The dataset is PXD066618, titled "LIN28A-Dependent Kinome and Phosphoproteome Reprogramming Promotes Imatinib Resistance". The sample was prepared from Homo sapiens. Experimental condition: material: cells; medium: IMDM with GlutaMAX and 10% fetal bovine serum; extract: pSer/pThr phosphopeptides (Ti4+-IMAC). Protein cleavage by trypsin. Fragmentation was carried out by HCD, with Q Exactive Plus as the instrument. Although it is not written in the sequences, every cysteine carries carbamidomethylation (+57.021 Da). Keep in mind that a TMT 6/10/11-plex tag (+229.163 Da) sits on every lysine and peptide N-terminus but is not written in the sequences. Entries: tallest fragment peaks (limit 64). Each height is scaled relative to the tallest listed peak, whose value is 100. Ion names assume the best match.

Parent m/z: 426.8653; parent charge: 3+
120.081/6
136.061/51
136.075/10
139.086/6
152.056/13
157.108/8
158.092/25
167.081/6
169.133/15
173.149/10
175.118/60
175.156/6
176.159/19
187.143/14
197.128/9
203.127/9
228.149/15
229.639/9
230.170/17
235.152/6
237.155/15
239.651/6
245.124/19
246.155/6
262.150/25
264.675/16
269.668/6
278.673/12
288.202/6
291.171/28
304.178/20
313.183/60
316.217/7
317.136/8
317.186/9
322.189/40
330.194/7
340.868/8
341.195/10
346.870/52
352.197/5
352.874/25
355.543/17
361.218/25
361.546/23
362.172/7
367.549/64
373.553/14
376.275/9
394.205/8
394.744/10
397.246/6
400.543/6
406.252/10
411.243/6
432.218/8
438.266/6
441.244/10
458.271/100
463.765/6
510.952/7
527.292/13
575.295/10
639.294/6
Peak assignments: 157.108 [y1-H2O] | 158.092 [y1-NH3] | 175.118 [y1] | 228.149 [b2-H3PO4^2+] | 229.639 [y4^2+] | 230.170 [whole tag] | 245.124 [y2-NH3] | 262.150 [y2] | 278.673 [b3-H3PO4^2+] | 361.218 [y3] | 362.172 [b4-H3PO4^2+] | 394.205 [p-H3PO4^3+] | 441.244 [y4-NH3] | 458.271 [y4] | 527.292 [y5-H3PO4]
ID: S(ph)RTS(ph)PVSR - fair; or SRT(ph)S(ph)PVSR - speculative
Protein's organism: Homo sapiens